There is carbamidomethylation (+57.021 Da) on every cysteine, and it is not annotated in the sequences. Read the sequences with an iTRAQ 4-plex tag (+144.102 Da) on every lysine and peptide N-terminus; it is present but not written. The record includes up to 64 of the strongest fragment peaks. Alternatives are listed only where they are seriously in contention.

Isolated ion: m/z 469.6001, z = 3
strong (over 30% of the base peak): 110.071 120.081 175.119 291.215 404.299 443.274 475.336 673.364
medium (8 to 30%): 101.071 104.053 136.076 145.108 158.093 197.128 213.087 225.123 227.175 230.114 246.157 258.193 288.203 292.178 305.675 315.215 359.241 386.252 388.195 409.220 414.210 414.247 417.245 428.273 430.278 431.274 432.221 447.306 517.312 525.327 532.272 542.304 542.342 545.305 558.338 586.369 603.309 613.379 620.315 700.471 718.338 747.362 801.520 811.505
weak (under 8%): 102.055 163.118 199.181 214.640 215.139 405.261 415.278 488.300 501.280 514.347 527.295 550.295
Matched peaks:
ion	m/z
y1	291.215
y2	404.299
y3	475.336
b1	258.193
b2	359.241
b3	430.278
b4	558.338
b5	673.364
y4-NH3	586.369
immonium Q	101.071
immonium M	104.053
tag ion	145.108
Peptide call: LTAQDMQAIK
Posterior probability: 99%
Could also be: none
Mods: only the fixed ones
Molecular formula: C55[13C]6H107N15[15N]2O18S
Calculated monoisotopic mass: 1405.7843 Da
Explained intensity: 32%
Cleavages seen: 8 of 9
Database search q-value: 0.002
Observed mass: 1405.778 Da
Order not shown by the fragments: M6-Q7

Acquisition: The sample was taken from Mus musculus. Sample conditions: material: sperm; itraq mix: Cmtm4 knockout and wild type. Proteins were proteolysed with trypsin. Measurements were performed with Q Exactive as the instrument.